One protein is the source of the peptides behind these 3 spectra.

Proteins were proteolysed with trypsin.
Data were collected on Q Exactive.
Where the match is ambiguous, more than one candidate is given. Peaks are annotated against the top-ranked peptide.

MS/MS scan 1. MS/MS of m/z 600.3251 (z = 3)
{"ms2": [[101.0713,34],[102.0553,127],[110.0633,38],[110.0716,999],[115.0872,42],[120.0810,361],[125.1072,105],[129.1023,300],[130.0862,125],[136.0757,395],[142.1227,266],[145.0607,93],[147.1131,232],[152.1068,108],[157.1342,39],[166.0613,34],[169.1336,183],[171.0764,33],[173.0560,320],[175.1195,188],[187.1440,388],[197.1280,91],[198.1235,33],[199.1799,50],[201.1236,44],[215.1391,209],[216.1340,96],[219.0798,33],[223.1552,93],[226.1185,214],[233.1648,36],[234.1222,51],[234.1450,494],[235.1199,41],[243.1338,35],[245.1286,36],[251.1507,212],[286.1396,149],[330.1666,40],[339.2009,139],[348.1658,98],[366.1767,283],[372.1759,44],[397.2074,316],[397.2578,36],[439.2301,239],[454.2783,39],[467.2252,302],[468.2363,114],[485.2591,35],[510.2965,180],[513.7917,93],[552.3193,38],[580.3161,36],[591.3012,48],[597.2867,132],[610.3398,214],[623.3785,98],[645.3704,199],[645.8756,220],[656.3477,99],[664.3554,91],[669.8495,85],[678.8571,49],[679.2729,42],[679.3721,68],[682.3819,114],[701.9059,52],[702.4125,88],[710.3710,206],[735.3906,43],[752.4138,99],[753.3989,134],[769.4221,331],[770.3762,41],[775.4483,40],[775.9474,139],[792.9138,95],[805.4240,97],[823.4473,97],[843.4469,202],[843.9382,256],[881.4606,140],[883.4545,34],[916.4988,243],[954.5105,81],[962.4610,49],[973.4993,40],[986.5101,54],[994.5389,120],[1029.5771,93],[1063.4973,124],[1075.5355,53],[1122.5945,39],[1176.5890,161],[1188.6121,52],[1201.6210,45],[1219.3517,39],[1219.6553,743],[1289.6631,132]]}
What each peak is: 147.1131 y1 +K; 234.1450 y2 +S; 397.2074 y3 +Y; 510.2965 y4 +L; 623.3785 y5 +L; 752.4138 y6 +E; 881.4606 y7 +E; 994.5389 y8 +I; 1122.5945 y9 +Q; 1219.6553 y10 +P; 610.3398 y10²⁺; 678.8571 y11²⁺ +H; 735.3906 y12²⁺ +L; 792.9138 y13²⁺ +D; 843.4469 y14²⁺ +T; 215.1391 b2 +LT; 330.1666 b3 +D; 580.3161 b5 +LH; 805.4240 b7 +PQ; 1176.5890 b10 +IEE; 1289.6631 b11 +L; 129.1023 y1-H2O; 130.0862 y1-NH3; 216.1340 y2-H2O; 669.8495 y11-H2O²⁺; 197.1280 b2-H2O; 187.1440 a2; 198.1235 int(PQ-CO); 223.1552 int(LH-CO); 226.1185 int(PQ); 235.1199 int(HP); 243.1338 int(IE); 251.1507 int(LH); 339.2009 int(PQI); 366.1767 int(DLH); 372.1759 int(IEE); 467.2252 int(TDLH); 485.2591 int(IEEL); 597.2867 int(PQIEE); 710.3710 int(PQIEEL); 101.0713 imm Q; 102.0553 imm E; 110.0716 imm H; 136.0757 imm Y
Call: LTDLHPQIEELLYSK (prob. 0.99)

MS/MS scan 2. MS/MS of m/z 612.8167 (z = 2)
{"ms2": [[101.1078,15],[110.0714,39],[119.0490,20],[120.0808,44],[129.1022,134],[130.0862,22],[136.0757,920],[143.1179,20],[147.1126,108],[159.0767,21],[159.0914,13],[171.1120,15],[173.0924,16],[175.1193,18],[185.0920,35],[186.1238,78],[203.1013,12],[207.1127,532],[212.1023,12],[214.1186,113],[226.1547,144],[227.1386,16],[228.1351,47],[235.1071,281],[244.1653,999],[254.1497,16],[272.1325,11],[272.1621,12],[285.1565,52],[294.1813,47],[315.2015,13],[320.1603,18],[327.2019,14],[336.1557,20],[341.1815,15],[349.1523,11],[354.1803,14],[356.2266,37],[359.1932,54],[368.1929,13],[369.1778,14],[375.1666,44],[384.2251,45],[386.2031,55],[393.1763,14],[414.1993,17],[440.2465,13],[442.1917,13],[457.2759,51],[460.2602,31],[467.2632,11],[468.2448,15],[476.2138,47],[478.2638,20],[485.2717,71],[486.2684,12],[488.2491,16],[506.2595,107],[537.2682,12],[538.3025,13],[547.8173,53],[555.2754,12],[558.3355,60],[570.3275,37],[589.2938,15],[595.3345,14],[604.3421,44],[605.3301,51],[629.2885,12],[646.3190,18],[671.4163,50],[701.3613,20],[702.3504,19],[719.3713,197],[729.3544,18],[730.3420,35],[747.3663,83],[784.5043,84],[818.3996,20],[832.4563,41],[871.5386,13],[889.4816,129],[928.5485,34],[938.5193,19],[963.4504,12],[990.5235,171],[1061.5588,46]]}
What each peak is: 147.1126 y1 +K; 244.1653 y2 +P; 359.1932 y3 +D; 605.3301 y5 +VF; 832.4563 y7 +IN; 889.4816 y8 +G; 990.5235 y9 +T; 1061.5588 y10 +A; 235.1071 b2 +YA; 336.1557 b3 +T; 393.1763 b4 +G; 506.2595 b5 +I; 719.3713 b7 +NV; 129.1022 y1-H2O; 130.0862 y1-NH3; 226.1547 y2-H2O; 227.1386 y2-NH3; 341.1815 y3-H2O; 375.1666 b4-H2O; 488.2491 b5-H2O; 701.3613 b7-H2O; 702.3504 b7-NH3; 963.4504 b9-H2O; 207.1127 a2; 478.2638 a5; 143.1179 int(GI-CO); 159.0767 int(TG); 171.1120 int(GI); 173.0924 int(AT); 186.1238 int(NV-CO); 214.1186 int(NV); 228.1351 int(IN); 254.1497 int(TGI-H2O); 272.1621 int(TGI); 285.1565 int(GIN); 327.2019 int(INV); 384.2251 int(GINV); 386.2031 int(TGIN); 476.2138 int(NVFD); 101.1078 imm K; 120.0808 imm F; 136.0757 imm Y
Call: YATGINVFDPK (prob. 0.99)

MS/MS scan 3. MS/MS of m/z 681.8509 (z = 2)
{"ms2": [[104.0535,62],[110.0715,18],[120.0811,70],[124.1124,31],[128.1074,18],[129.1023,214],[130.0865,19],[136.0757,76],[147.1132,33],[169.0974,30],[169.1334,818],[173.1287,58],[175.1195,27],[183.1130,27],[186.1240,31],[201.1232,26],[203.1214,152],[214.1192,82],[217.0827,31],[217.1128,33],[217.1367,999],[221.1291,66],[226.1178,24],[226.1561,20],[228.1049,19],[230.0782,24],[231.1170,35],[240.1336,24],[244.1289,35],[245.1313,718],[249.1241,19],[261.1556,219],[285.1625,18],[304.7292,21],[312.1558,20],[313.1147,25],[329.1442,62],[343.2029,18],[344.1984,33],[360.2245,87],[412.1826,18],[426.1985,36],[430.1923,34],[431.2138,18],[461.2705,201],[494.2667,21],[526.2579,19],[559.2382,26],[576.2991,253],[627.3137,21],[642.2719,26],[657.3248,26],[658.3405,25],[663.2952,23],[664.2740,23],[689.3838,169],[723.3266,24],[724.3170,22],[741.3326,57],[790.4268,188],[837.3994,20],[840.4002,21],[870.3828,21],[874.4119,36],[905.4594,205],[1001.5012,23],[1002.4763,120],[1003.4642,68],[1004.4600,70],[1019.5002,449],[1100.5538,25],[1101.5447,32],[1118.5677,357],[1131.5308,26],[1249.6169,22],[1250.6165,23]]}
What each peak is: 147.1132 y1 +K; 261.1556 y2 +N; 360.2245 y3 +V; 461.2705 y4 +T; 576.2991 y5 +D; 689.3838 y6 +I; 790.4268 y7 +T; 905.4594 y8 +D; 1019.5002 y9 +N; 1118.5677 y10 +V; 1249.6169 y11 +M; 245.1313 b2 +LM; 344.1984 b3 +V; 1003.4642 b9; 129.1023 y1-H2O; 130.0865 y1-NH3; 244.1289 y2-NH3; 343.2029 y3-NH3; 1001.5012 y9-H2O; 1002.4763 y9-NH3; 1100.5538 y10-H2O; 1101.5447 y10-NH3; 217.1367 a2; 173.1287 int(TV-CO); 183.1130 int(TV-H2O); 186.1240 int(VN-CO); 201.1232 int(TV); 203.1214 int(MV-CO); 214.1192 int(VN); 217.0827 int(DT); 230.0782 int(ND); 231.1170 int(MV); 329.1442 int(VND); 430.1923 int(VNDT); 431.2138 int(TIDT); 104.0535 imm M; 1004.4600 b9 iso1; 1250.6165 y11 iso1
Call: LMVNDTIDTVNK (prob. 0.99)

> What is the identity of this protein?
Sucrose synthase (SHCRBa_119_B13_R_140, A0A059Q181, Saccharum hybrid).

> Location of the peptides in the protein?
LMVNDTIDTVNK (197-208), YATGINVFDPK (500-510), LTDLHPQIEELLYSK (533-547).

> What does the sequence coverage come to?
covered=38; length=837 residues; coverage=5%